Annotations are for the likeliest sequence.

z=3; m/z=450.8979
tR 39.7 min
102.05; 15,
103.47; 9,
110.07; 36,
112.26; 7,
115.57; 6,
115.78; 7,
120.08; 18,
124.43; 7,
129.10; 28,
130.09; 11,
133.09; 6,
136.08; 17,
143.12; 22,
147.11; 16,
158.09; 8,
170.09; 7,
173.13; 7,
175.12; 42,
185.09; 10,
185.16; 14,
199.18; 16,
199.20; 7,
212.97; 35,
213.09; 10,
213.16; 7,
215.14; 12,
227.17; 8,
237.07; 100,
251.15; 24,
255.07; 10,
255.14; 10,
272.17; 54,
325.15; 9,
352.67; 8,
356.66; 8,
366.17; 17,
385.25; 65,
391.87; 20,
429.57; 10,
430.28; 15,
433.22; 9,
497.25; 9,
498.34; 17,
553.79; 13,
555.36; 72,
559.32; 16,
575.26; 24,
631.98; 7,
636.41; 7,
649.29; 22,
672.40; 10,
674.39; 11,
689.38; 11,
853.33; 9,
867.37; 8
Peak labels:
imm(E) 102.05
imm(H) 110.07
y(1)-NH3+ 158.09
y(1)+ 175.12
b(2)+ 251.15
y(2)-NH3+ 255.14
y(2)+ 272.17
b(6)++ 325.15
b(3)+ 366.17
y(3)+ 385.25
precursor-CH4SO+++ 429.57
y(4)+ 498.34
y(5)+ 555.36
b(6)+ 649.29
Potential peptides:
1. LHDPEGM(ox)GIIPR (near certain, 99%)
PTMs: oxidation on M7; Calculated monoisotopic mass: 1349.6762 Da; Bonds covered: 8 of 11; From protein: Kinesin-like protein (KIF5B, A0A3Q1MXL6); Taxon: Bos taurus

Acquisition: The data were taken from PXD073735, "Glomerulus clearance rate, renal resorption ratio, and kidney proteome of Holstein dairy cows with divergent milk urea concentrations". Sample from Bos taurus. Recorded for this sample: strain: German Holstein; material: kidney cortex and medulla; medium: total mixed ration, 15% crude protein. The peptides result from digestion with trypsin. The data come from Q Exactive HF.